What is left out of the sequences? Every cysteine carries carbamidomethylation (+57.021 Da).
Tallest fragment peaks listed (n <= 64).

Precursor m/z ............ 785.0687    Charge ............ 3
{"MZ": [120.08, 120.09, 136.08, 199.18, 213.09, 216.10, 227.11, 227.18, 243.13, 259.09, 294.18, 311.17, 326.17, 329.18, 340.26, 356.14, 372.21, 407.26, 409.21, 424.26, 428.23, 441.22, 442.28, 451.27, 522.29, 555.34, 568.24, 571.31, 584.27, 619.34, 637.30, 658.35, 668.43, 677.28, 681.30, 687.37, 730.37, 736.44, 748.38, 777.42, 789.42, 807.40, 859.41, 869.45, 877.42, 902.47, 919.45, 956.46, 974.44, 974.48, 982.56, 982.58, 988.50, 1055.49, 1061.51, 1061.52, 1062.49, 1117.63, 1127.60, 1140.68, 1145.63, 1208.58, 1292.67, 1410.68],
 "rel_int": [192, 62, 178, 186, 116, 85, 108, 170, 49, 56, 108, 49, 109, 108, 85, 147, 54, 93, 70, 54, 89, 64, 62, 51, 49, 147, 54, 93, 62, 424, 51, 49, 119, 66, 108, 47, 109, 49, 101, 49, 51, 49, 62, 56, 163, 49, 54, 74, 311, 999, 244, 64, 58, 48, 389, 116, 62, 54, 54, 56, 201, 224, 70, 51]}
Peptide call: LLLSQIEQGYFSPEEPDLFK
Estimated confidence: confident
Mods: none; Calculated mass: 2352.1889 Da; Matched intensity: 70%; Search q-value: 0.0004; Neutral mass: 2352.184 Da
Peak identities:
y8: 974.48
y5: 619.34
y9: 1061.51
b9: 982.56
y10: 1208.58
b10: 1145.63
imm(F): 120.08
a2: 199.18
imm(Y): 136.08
b2: 227.18
y7: 877.42
internal PEE: 356.14
b5: 555.34
b6: 668.43
internal PD: 213.09
internal PDL: 326.17
y6-H2O: 730.37
y2: 294.18
internal LSQ: 329.18
y6: 748.38
y3: 407.26
b3: 340.26
internal SQ: 216.10
y8-H2O: 956.46
b11: 1292.67
y7-H2O: 859.41
internal EE: 259.09
b10-H2O: 1127.60
a10: 1117.63
y12-H2O: 1410.68
internal IE: 243.13
y4: 522.29
y18-NH3++: 1055.49

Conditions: The sample was taken from Taenia hydatigena. Cleavage enzyme: trypsin. MS/MS acquired on TripleTOF 5600.